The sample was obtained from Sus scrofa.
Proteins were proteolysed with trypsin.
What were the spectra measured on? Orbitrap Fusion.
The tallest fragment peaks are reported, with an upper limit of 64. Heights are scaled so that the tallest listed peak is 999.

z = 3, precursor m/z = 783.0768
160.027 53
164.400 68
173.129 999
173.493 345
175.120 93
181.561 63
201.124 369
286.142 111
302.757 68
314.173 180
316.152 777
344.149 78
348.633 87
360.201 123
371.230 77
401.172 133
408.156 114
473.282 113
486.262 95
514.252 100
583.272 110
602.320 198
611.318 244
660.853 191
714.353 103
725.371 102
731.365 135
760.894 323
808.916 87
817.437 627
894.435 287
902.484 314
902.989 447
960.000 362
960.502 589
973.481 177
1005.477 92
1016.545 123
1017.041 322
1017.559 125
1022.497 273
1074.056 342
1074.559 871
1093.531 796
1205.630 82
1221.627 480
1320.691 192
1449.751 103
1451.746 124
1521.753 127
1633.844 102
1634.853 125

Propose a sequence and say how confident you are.
  SLDLDGIIAEVKAQYEEIANR | 99%

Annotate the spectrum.
mz,ion
173.129,a2
1093.531,y9
316.152,b3
817.437,y14^2+
960.502,y17^2+ iso1
1221.627,y10
902.989,y16^2+ iso1
201.124,b2
960.000,y17^2+
1074.056,y19^2+
760.894,y13^2+
902.484,y16^2+
894.435,y7
1022.497,y8
611.318,y10^2+
602.320,y5
1320.691,y11
660.853,y11^2+
314.173,int. IAE
731.365,y6
1634.853,y14 iso1
360.201,y3
1016.545,y18^2+
473.282,y4
286.142,int. LDG
583.272,b6-18
1449.751,y12
1633.844,y14
725.371,y12^2+
175.120,y1
1005.477,y8-17
344.149,int. DLD

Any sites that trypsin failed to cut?
Yes, 1: after K12.

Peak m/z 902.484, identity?
m/z 902.484, ion y16^2+, the last 16 residues (GIIAEVKAQYEEIANR), charge 2+.

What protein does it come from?
Keratin, type II cytoskeletal 8 (KRT4, A0A8D0U081), residues 239 to 259 (shared; other genes: 18).

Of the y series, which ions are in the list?
y1, y3, y4, y5, y6, y7, y8, y9, y10, y11, y12, y13, y14, y16, y17, y18 and y19.